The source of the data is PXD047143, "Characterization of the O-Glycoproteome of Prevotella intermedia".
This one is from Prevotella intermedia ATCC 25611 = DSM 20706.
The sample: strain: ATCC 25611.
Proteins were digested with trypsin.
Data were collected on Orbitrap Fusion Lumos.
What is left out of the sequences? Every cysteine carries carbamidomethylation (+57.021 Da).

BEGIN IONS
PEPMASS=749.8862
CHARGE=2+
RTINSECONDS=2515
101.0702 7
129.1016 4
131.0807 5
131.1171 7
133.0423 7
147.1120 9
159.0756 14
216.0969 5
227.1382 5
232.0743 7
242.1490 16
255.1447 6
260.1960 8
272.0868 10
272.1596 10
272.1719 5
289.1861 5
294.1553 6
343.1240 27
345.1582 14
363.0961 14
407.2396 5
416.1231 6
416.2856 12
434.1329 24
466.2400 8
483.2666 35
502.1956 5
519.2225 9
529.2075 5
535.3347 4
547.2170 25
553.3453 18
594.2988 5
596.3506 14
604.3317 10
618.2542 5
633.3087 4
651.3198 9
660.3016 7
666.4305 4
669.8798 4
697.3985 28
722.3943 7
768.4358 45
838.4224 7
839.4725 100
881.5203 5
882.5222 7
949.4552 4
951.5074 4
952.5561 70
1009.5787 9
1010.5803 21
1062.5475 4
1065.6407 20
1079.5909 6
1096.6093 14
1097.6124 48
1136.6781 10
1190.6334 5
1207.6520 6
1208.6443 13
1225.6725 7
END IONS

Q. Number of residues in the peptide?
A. A total of 14 residues.

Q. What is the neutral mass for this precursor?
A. 1497.758 Da = 2 × (m/z − 1.00728).

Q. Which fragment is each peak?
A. [(272.1719, "y2 +PR"), (483.2666, "y4 +PN"), (596.3506, "y5 +L"), (697.3985, "y6 +T"), (768.4358, "y7 +A"), (839.4725, "y8 +A"), (952.5561, "y9 +I"), (1065.6407, "y10 +L"), (1136.6781, "y11 +A"), (363.0961, "b3 +SDC"), (434.1329, "b4 +A"), (547.2170, "b5 +L"), (660.3016, "b6 +I"), (255.1447, "y2-NH3"), (466.2400, "y4-NH3"), (416.1231, "b4-H2O"), (529.2075, "b5-H2O"), (519.2225, "a5"), (232.0743, "int(CA)"), (345.1582, "int(CAL)"), (133.0423, "C(cam) immonium")]

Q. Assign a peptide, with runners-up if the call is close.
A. SDCALIAATLPNPR
Assignment confidence: 0.99
Competing matches: none

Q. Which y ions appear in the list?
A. y2, y4, y5, y6, y7, y8, y9, y10 and y11.

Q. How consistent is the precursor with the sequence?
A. The calculated value is m/z 749.8878, and the resulting error is -2.1 ppm.

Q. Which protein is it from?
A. Biosynthetic peptidoglycan transglycosylase (mtgA, A0AAD1BK88), residues 188 to 201.